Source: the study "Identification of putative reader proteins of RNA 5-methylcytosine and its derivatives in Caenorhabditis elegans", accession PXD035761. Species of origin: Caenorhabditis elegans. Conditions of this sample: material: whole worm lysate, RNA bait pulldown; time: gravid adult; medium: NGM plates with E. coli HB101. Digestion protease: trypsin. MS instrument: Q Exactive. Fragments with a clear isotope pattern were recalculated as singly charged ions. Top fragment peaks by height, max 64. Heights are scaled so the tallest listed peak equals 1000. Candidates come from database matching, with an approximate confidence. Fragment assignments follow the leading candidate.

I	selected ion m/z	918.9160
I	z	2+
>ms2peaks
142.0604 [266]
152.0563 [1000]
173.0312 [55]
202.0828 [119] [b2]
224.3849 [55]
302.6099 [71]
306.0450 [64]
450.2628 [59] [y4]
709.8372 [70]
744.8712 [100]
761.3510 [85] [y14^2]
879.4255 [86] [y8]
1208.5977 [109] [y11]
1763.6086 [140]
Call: SNNPESSEIEDANFVGK - very likely, 90%
Elemental formula: C76H117N21O32
Explained intensity: 20%
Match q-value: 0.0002
Taxon: Caenorhabditis elegans
Measured neutral mass: 1835.817 Da
Residues whose order the peaks leave open: S1-N2, P4-S6, S7-I9, E10-N13, F14-K17